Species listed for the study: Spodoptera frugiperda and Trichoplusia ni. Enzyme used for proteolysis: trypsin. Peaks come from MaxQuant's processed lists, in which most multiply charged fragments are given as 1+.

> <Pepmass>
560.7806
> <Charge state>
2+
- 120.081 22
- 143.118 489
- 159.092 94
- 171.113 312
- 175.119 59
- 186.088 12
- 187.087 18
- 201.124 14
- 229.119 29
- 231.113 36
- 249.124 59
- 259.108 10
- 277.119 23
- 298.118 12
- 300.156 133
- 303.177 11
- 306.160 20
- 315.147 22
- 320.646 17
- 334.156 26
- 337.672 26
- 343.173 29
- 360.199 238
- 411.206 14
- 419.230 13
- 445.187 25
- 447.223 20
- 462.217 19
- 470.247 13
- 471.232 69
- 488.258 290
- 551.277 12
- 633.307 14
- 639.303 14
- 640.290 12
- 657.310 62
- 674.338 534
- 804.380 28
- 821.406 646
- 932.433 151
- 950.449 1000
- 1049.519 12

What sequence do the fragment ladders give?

The precursor appears at m/z 560.7806 with charge 2+; its neutral mass is 1119.547 Da.

y ions read from the C-terminal end; the starting point is water plus a proton (19.018):
y1 175.119: +156.101 = R
y2 303.177: +128.058 = Q
y3 360.199: +57.022 = G
y4 488.258: +128.059 = Q
y5 674.338: +186.080 = W
y6 821.406: +147.068 = F
y7 950.449: +129.043 = E
y8 1049.519: +99.070 = V
How far from the last y ion to MH+? 71.03 = A

We read the b series from the N-terminus, starting from a proton (1.007):
b2 171.113: +170.106 = a gap that fits A + V, or G + L/I (order open)
b3 300.156: +129.043 = E
b4 447.223: +147.067 = F
b5 633.307: +186.084 = W

The match is the peptide AVEFWQGQR. Its calculated mass is 1119.546 Da.

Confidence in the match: secure
Marked peaks: {"y(7)": 950.449, "y(6)": 821.406, "y(5)": 674.338, "a(2)": 143.118, "b(2)": 171.113, "y(4)": 488.258, "y(3)": 360.199, "y(7)-18": 932.433, "b(3)": 300.156, "immonium W": 159.092, "y(4)-17": 471.232, "y(5)-17": 657.310, "y(1)": 175.119, "internal-EF-28": 249.124, "internal-VE": 229.119, "y(3)-17": 343.173, "y(6)-17": 804.380, "internal-FW": 334.156, "y(5)(2+)": 337.672, "internal-EF": 277.119, "immonium F": 120.081, "internal-WQ": 315.147, "internal-FW-28": 306.160, "b(4)": 447.223, "internal-FWQ": 462.217, "b(5)": 633.307, "internal-VE-28": 201.124, "y(6)(2+)": 411.206, "a(4)": 419.230, "y(4)-18": 470.247, "y(8)": 1049.519, "internal-QG": 186.088, "y(2)": 303.177, "internal-EF-18": 259.108}